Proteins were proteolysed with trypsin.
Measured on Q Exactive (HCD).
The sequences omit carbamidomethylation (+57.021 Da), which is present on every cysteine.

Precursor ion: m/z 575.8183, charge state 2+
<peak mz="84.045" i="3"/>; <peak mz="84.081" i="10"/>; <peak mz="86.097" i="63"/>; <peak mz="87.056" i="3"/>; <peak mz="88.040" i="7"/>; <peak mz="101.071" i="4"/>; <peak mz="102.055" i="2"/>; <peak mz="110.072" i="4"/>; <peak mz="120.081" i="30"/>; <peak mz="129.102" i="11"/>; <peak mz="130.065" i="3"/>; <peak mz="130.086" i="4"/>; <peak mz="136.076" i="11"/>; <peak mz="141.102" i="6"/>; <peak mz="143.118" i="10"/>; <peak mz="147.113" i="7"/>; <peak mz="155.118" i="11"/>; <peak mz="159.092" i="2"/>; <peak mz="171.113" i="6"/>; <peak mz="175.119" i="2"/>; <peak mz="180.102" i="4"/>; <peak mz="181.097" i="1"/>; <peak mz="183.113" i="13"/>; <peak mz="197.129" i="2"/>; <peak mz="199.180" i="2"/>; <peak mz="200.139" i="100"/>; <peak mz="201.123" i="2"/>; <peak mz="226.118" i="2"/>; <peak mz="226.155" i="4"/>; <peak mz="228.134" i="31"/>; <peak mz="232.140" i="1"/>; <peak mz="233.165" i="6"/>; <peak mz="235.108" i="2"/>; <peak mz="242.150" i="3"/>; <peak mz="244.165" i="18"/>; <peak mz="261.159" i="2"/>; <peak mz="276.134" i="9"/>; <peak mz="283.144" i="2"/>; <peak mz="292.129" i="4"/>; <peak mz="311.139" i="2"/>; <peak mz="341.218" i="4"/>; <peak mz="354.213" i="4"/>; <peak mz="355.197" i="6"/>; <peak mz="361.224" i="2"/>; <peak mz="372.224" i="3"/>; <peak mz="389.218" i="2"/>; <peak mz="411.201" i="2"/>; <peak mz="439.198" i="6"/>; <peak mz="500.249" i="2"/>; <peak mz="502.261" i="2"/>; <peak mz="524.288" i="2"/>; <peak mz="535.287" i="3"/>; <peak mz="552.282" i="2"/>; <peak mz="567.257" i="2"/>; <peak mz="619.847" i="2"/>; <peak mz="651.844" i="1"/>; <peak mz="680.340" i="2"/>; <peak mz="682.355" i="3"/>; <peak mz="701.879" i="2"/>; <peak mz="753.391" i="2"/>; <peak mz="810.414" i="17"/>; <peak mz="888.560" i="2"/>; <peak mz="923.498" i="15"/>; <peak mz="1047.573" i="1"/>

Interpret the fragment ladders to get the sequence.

Precursor neutral mass is 1149.622 Da (m/z 575.8183, charge state 2+).

The y series goes from the C-terminus, and its starting value is water plus a proton (19.018):
y1 147.113: +128.095 = K
y2 244.165: +97.052 = P
y3 372.224: +128.059 = Q
y4 535.287: +163.063 = Y
y5 682.355: +147.068 = F
y6 753.391: +71.036 = A
y7 810.414: +57.023 = G
y8 923.498: +113.084 = L/I
Step from the final y ion to the whole peptide (MH+): 227.13 = possibly A + R, or L/I + N, or Q + V (order not shown)

We read the b series from the N-terminus, starting from a proton (1.007):
b2 228.134: +227.127 = possibly A + R, or L/I + N, or Q + V (order not shown)
b3 341.218: +113.084 = L/I

Putting the steps together: <gap 227.127>LGAFYQPK. This is not a full sequence. Each L may be isoleucine.

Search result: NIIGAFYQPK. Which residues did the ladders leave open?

The gap of 227.127 is NI, calculated 227.127.
Peptide mass: 1149.618 Da (calculated).

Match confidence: 99%
What each peak is:
mz,ion
147.113,y1
244.165,y2
372.224,y3
535.287,y4
682.355,y5
753.391,y6
810.414,y7
923.498,y8
228.134,b2
341.218,b3
129.102,y1-H2O
130.086,y1-NH3
226.155,y2-H2O
354.213,y3-H2O
355.197,y3-NH3
87.056,a1
200.139,a2
143.118,internal-IG-CO
171.113,internal-IG
226.118,internal-QP
242.150,internal-IGA
276.134,internal-GAF
283.144,internal-FY-CO
292.129,internal-YQ
311.139,internal-FY
389.218,internal-IGAF
439.198,internal-FYQ
84.045,imm(Q-NH3)
84.081,imm(K-NH3)
86.097,imm(L/I)
101.071,imm(Q)
120.081,imm(F)
136.076,imm(Y)